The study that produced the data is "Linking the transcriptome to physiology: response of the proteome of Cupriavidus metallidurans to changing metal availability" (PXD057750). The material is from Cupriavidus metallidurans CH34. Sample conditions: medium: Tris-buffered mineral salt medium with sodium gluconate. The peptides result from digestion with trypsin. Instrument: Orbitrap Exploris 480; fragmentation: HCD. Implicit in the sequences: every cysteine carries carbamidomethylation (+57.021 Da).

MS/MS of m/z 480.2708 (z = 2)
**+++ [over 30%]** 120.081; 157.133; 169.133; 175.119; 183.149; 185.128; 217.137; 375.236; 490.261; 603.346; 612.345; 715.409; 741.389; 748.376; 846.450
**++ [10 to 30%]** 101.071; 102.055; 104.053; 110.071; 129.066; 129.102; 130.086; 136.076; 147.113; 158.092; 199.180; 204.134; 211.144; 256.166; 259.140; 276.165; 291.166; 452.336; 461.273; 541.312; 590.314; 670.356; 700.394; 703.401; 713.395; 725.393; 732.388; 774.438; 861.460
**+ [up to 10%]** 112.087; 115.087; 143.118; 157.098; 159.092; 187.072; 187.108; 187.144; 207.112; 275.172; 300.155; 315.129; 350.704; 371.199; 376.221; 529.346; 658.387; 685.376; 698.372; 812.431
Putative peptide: LMGEQILR - 98%
Theoretical neutral mass: 958.5270 Da; Mass error: +0.1 ppm; Backbone bonds with an ion: 5 of 7; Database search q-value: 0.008; Taxon: Cupriavidus metallidurans; Neutral mass: 958.527 Da; Residues whose order the peaks leave open: Q5-L7
Fragment annotation: 101.071 -> imm(Q) | 102.055 -> imm(E) | 104.053 -> imm(M) | 112.087 -> imm(R-NH3) | 158.092 -> y1-NH3+ | 175.119 -> y1+ | 217.137 -> a2+ | 529.346 -> y4+ | 658.387 -> y5+ | 715.409 -> y6+ | 846.450 -> y7+
Another precursor seems to contribute: AGLRVDEPIDVTR (3+, m/z 480.93): 129.066 -> b2+ | 276.165 -> y2+ | 375.236 -> y3+ | 490.261 -> y4+ | 603.346 -> y5+ | 612.345 -> b6+ | 700.394 -> y6+ | 741.389 -> b7+